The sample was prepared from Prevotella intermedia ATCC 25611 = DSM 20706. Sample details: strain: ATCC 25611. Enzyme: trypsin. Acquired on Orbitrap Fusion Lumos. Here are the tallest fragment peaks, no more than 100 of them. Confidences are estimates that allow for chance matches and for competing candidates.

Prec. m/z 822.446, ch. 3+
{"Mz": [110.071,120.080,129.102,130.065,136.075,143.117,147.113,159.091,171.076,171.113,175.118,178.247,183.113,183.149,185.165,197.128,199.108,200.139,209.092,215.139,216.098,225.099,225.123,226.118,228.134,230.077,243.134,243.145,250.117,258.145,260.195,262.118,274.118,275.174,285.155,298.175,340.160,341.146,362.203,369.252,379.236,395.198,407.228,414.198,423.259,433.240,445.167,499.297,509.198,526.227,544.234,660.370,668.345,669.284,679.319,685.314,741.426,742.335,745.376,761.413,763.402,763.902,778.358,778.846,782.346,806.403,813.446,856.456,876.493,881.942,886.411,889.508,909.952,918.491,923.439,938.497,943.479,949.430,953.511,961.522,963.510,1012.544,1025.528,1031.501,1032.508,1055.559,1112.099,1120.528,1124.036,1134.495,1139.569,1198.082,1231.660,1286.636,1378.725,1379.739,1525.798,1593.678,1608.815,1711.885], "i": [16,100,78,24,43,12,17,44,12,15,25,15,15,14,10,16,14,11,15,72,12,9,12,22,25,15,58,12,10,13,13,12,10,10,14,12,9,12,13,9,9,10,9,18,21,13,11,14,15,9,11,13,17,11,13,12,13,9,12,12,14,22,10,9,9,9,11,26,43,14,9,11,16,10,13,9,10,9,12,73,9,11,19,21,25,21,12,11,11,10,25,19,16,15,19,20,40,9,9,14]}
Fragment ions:
- imm. F, 120.080
- y1-18, 129.102
- y1, 147.113
- a2, 215.139
- b2-18, 225.123
- b2, 243.134
- y2-17, 258.145
- y2, 275.174
- internal-PIS, 298.175
- y3, 362.203
- y4, 433.240
- y6, 660.370
- y7, 761.413
- y13^2+, 763.402
- y13^2+ isotope, 763.902
- y15^2+, 856.456
- y8, 889.508
- y17^2+, 961.522
- y19^2+, 1055.559
- y20^2+, 1112.099
- y11, 1231.660
- y12, 1378.725
- y12 isotope, 1379.739
- y13, 1525.798
- y15, 1711.885
Candidate: ELISTPISVFFNIDKTNIASQK, 0.99
Formula: C112H181N27O35
Explained intensity: 40%
Bonds covered: 14 of 21
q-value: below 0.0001
Precursor neutral mass: 2464.316 Da
Order not fixed by the main ion series: E1-L2, S4-T5, P6-I7, S8-V9, N12-D14, N17-I18
Further peaks fit a co-eluting peptide: LNGINKDYNFFNSTDWLYLK/3 at m/z 822.41, with b2 228.134, y2 260.195, b3 285.155, y3 423.259, y7 938.497, y8 1025.528, b9 1032.508, y9 1139.569, y10 1286.636